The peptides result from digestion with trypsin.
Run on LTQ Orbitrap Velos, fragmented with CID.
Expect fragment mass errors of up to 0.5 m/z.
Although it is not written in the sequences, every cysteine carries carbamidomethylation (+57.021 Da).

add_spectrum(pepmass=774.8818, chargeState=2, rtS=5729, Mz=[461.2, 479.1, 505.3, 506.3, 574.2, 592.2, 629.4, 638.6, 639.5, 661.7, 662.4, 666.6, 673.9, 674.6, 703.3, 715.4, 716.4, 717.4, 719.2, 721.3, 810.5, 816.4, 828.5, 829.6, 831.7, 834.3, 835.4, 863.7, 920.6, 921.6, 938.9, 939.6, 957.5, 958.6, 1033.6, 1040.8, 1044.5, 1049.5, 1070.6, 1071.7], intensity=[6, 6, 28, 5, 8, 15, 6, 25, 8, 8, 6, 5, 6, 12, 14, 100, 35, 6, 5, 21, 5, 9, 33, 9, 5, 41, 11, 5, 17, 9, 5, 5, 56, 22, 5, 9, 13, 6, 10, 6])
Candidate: N(+0.98)SM(+15.99)EIEIPLPFGGK
Chance of being right: 0.99
Mods: deamidation on N1 and oxidation on M3; Elemental formula: C69H109N15O23S; Monoisotopic mass: 1547.7541 Da; Mass error: -3.3 ppm; Intensity explained: 77%; Backbone bonds with an ion: 6 of 13; Precursor neutral mass: 1547.749 Da
Peaks accounted for:
461.2	b4-H2O
479.1	b4
505.3	y5
506.3	y5 isotope
574.2	b5-H2O
592.2	b5
673.9	y12++
703.3	b6-H2O
715.4	y7
716.4	y7 isotope
721.3	b6
810.5	y8-H2O
816.4	b7-H2O
828.5	y8
829.6	y8 isotope
834.3	b7
835.4	b7 isotope
939.6	y9-H2O
957.5	y9
958.6	y9 isotope
1044.5	b9
1070.6	y10
1071.7	y10 isotope